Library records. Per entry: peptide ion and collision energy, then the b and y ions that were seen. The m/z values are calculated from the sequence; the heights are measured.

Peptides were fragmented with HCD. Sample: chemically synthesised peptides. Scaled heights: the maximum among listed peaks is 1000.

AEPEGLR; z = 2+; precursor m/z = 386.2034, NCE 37
  175.119=870 <y1>
  201.087=130 <b2>
  286.164=220 <y5²⁺>
  288.203=70 <y2>
  345.224=820 <y3>
  474.267=1000 <y4>
  571.320=820 <y5>

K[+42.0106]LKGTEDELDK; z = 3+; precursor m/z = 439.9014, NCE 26
  147.113=300 <y1>
  262.140=480 <y2>
  284.197=150 <b2>
  285.684=140 <b5²⁺>
  310.150=70 <y5²⁺>
  350.205=210 <b6²⁺>
  375.224=540 <y3>
  407.719=280 <b7²⁺>
  412.292=50 <b3>
  469.313=100 <b4>
  472.240=120 <b8²⁺>
  504.266=380 <y4>
  517.754=290 <y9²⁺>
  570.361=370 <b5>
  574.296=230 <y10²⁺>
  586.296=20 <b10²⁺>
  619.293=1000 <y5>
  699.404=160 <b6>
  748.336=250 <y6>
  814.430=210 <b7>
  906.405=110 <y8>
  943.473=140 <b8>

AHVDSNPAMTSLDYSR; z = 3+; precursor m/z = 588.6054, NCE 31
  175.119=50 <y1>
  209.103=120 <b2>
  262.151=20 <y2>
  308.172=70 <b3>
  312.640=60 <b6²⁺>
  361.167=260 <b7²⁺>
  396.685=130 <b8²⁺>
  423.199=50 <b4>
  425.214=200 <y3>
  462.206=30 <b9²⁺>
  510.231=30 <b5>
  512.729=10 <b10²⁺>
  540.241=230 <y4>
  570.771=20 <y10²⁺>
  624.274=1000 <b6>
  653.325=230 <y5>
  721.326=20 <b7>
  740.357=330 <y6>
  792.363=280 <b8>
  841.405=490 <y7>
  923.404=50 <b9>
  972.445=510 <y8>
  1043.483=30 <y9>

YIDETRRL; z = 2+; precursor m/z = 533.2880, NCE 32
  132.102=22 <y1>
  273.180=371 <y4²⁺>
  277.155=180 <b2>
  288.203=79 <y2>
  337.701=1000 <y5²⁺>
  392.182=101 <b3>
  395.214=259 <y6²⁺>
  444.304=22 <y3>
  451.756=191 <y7²⁺>
  467.741=169 <b7²⁺>
  521.224=22 <b4>
  545.352=56 <y4>
  674.394=56 <y5>
  778.373=67 <b6>
  789.421=146 <y6>
  902.505=22 <y7>

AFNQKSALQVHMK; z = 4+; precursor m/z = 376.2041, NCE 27
  147.113=323 <y1>
  208.110=29 <y3²⁺>
  219.113=177 <b2>
  278.153=323 <y2>
  321.673=88 <y5²⁺>
  378.215=177 <y6²⁺>
  413.734=29 <y7²⁺>
  415.212=500 <y3>
  428.568=206 <y11³⁺>
  457.250=206 <y8²⁺>
  477.591=265 <y12³⁺>
  514.281=559 <y4>
  521.297=412 <y9²⁺>
  585.327=118 <y10²⁺>
  642.339=1000 <y5>
  676.341=147 <b6>
  755.423=206 <y6>
  826.460=118 <y7>
  913.492=294 <y8>
  1041.587=29 <y9>

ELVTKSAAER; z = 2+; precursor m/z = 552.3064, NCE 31
  175.119=150 <y1>
  243.134=660 <b2>
  304.162=20 <y2>
  331.185=110 <y6²⁺>
  342.202=130 <b3>
  375.199=60 <y3>
  381.709=260 <y7²⁺>
  431.243=630 <y8²⁺>
  443.250=70 <b4>
  446.236=150 <y4>
  487.785=250 <y9²⁺>
  533.268=850 <y5>
  658.377=20 <b6>
  661.363=460 <y6>
  762.410=1000 <y7>
  861.479=390 <y8>
  929.494=20 <b9>

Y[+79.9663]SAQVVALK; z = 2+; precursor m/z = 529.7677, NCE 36
  147.113=750 <y1>
  260.197=590 <y2>
  329.218=20 <y6²⁺>
  331.069=320 <b2>
  331.234=1000 <y3>
  402.106=100 <b3>
  430.302=780 <y4>
  529.371=640 <y5>
  530.165=160 <b4>
  629.233=80 <b5>
  657.429=380 <y6>
  728.466=630 <y7>
  815.499=410 <y8>

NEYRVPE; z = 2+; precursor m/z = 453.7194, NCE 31
  244.093=130 <b2>
  245.113=890 <y2>
  282.132=20 <b4²⁺>
  344.182=50 <y3>
  500.283=320 <y4>
  563.257=240 <b4>
  662.326=100 <b5>
  663.346=1000 <y5>
  792.389=160 <y6>

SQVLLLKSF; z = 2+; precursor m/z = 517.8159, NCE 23
  166.086=110 <y1>
  216.098=1000 <b2>
  253.118=240 <y2>
  315.166=540 <b3>
  381.213=250 <y3>
  391.760=10 <b7²⁺>
  410.271=10 <y7²⁺>
  428.250=190 <b4>
  435.276=30 <b8²⁺>
  474.300=20 <y8²⁺>
  494.297=290 <y4>
  541.334=200 <b5>
  607.381=390 <y5>
  654.419=180 <b6>
  720.465=760 <y6>
  782.513=60 <b7>
  819.534=840 <y7>
  869.545=110 <b8>

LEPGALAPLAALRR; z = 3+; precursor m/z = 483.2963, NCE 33
  175.119=70 <y1>
  243.134=140 <b2>
  398.761=190 <y7²⁺>
  434.280=190 <y8²⁺>
  490.822=170 <y9²⁺>
  515.341=10 <y4>
  526.340=240 <y10²⁺>
  554.851=960 <y11²⁺>
  586.378=20 <y5>
  603.378=1000 <y12²⁺>
  796.515=80 <y7>
  867.552=20 <y8>

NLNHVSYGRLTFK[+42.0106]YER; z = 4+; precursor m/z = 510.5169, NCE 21
  175.119=20 <y1>
  228.134=70 <b2>
  234.116=30 <y3²⁺>
  289.656=20 <b5²⁺>
  304.162=70 <y2>
  319.169=70 <y4²⁺>
  392.703=30 <y5²⁺>
  458.910=30 <y10³⁺>
  467.225=330 <y3>
  479.236=30 <b4>
  487.921=10 <y11³⁺>
  520.944=10 <y12³⁺>
  566.630=50 <y13³⁺>
  604.644=1000 <y14³⁺>
  606.330=140 <y9²⁺>
  628.331=30 <b11²⁺>
  637.330=60 <y4>
  642.339=310 <y15³⁺>
  687.862=180 <y10²⁺>
  701.865=100 <b12²⁺>
  731.378=220 <y11²⁺>
  780.912=70 <y12²⁺>
  786.918=30 <b13²⁺>